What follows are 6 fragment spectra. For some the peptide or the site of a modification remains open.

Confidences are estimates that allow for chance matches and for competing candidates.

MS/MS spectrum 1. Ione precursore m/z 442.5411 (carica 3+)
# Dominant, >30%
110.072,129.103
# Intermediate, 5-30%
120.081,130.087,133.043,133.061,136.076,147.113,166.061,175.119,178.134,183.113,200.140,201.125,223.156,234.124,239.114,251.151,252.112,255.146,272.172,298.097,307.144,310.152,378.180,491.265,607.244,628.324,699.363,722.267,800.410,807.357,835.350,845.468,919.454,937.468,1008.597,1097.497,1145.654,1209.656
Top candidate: LDC[Carbamidomethyl]HTAHIAC[Carbamidomethyl]K (prob. 99%)
Calculated mass: 1324.6016 Da | Mass error: -0.1 ppm | Matched intensity: 70% | Cleavages seen: 9 of 10 | Observed mass: 1324.601 Da | Order not shown by the fragments: L1-D2
Peak identities: 147.113 = y1 | 307.144 = y2 | 378.180 = y3 | 491.265 = y4 | 628.324 = y5 | 699.363 = y6 | 800.410 = y7 | 937.468 = y8 | 1097.497 = y9 | 835.350 = b7 | 129.103 = y1-H2O | 130.087 = y1-NH3 | 919.454 = y8-H2O | 201.125 = a2 | 807.357 = a7 | 223.156 = internal HI-CO | 239.114 = internal HT | 251.151 = internal HI | 298.097 = internal C[Carbamidomethyl]H | 310.152 = internal HTA | 110.072 = imm. H | 133.043 = imm. C(cam)

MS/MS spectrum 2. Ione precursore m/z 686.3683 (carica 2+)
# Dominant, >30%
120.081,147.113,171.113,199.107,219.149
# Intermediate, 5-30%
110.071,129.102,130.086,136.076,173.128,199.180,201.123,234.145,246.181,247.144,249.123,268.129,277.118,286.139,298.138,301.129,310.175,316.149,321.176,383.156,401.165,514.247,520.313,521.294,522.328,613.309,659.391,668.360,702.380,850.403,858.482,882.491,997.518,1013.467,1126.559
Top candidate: [Formyl]-GISDLAQHYLVK (prob. 80%)
Observed mass: 1370.722 Da
Peak identities: 147.113 = y1 | 246.181 = y2 | 522.328 = y4 | 659.391 = y5 | 858.482 = y7 | 199.107 = b2 | 286.139 = b3 | 401.165 = b4 | 514.247 = b5 | 850.403 = b8 | 1013.467 = b9 | 1126.559 = b10 | 613.309 = b11++ | 129.102 = y1-H2O | 130.086 = y1-NH3 | 268.129 = b3-H2O | 383.156 = b4-H2O | 171.113 = a2 | 173.128 = internal IS-CO | 201.123 = internal IS | 298.138 = internal ISD-H2O | 301.129 = internal HY | 316.149 = internal ISD | 110.071 = imm. H | 136.076 = imm. Y

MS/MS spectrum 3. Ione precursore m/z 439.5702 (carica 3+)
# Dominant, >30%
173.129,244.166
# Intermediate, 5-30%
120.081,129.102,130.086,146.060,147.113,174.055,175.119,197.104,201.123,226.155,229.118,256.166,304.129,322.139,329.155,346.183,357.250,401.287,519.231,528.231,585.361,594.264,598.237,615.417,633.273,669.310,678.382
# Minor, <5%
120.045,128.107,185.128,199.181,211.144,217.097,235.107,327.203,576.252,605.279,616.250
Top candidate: GRDW[Trp->Kynurenin]NVDLIPK (prob. 90%)
Calculated mass: 1315.6884 Da | Mass error: +0.2 ppm | Matched intensity: 43% | Cleavages seen: 7 of 10 | Observed mass: 1315.689 Da | Order not shown by the fragments: G1-D3, D7-L8
Peak identities: 147.113 = y1 | 244.166 = y2 | 357.250 = y3 | 585.361 = y5 | 329.155 = b3 | 519.231 = b4 | 633.273 = b5 | 129.102 = y1-H2O | 130.086 = y1-NH3 | 226.155 = y2-H2O | 197.104 = b2-NH3 | 616.250 = b5-NH3 | 605.279 = a5 | 576.252 = internal RDW[Trp->Kynurenin]N

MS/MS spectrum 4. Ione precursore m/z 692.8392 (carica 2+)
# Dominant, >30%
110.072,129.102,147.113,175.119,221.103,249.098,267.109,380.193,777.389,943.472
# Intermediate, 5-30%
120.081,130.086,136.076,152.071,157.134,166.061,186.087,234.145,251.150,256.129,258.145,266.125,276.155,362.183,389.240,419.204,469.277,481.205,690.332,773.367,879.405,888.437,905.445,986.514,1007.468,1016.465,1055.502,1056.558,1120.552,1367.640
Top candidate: [Formyl]-NIIHGSDSVESAK (prob. 30%)
Observed mass: 1383.664 Da
Peak identities: 147.113 = y1 | 879.405 = y9 | 1016.465 = y10 | 256.129 = b2 | 129.102 = y1-H2O | 130.086 = y1-NH3 | 110.072 = imm. H

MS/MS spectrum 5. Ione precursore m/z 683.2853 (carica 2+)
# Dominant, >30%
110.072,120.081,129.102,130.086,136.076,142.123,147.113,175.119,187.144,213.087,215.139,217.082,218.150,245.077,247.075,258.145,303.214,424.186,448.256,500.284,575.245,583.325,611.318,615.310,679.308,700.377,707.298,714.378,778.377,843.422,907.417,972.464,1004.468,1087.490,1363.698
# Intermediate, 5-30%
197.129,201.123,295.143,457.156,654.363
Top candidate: MDDPTVNW[Oxidation]DEK (prob. 70%)
Observed mass: 1364.556 Da
Peak identities: 147.113 = y1 | 707.298 = y5 | 907.417 = y7 | 1004.468 = y8 | 247.075 = b2 | 129.102 = y1-H2O | 130.086 = y1-NH3 | 258.145 = y2-H2O | 575.245 = y4-H2O

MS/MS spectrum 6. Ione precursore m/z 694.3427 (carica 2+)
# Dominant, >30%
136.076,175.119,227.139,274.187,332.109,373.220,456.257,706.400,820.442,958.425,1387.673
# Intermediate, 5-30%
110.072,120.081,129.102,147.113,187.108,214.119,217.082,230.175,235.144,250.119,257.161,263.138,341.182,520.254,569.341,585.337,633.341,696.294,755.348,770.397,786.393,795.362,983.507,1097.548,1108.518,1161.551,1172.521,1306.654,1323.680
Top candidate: [Formyl]-VVNYNHLM[Oxidation]PTR (prob. 85%)
Calculated mass: 1386.6714 Da | Mass error: -0.4 ppm | Matched intensity: 56% | Cleavages seen: 7 of 10 | Observed mass: 1386.671 Da | Order not shown by the fragments: V1-V2, Y4-N5, P9-T10
Peak identities: 175.119 = y1 | 373.220 = y3 | 520.254 = y4 | 633.341 = y5 | 770.397 = y6 | 1161.551 = y9 | 227.139 = b2 | 341.182 = b3 | 755.348 = b6 | 456.257 = y4-CH4SO | 569.341 = y5-CH4SO | 706.400 = y6-CH4SO | 820.442 = y7-CH4SO | 983.507 = y8-CH4SO | 1097.548 = y9-CH4SO | 1387.673 = prec | 110.072 = imm. H | 136.076 = imm. Y

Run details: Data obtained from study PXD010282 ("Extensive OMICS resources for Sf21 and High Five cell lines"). Organisms in this study: Spodoptera frugiperda and Trichoplusia ni. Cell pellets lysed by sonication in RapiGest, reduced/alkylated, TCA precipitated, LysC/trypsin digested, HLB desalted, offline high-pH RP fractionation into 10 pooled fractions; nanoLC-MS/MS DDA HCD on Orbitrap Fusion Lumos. The sample was digested using trypsin. Where isotope peaks gave a fragment's charge, it was converted to its singly charged m/z.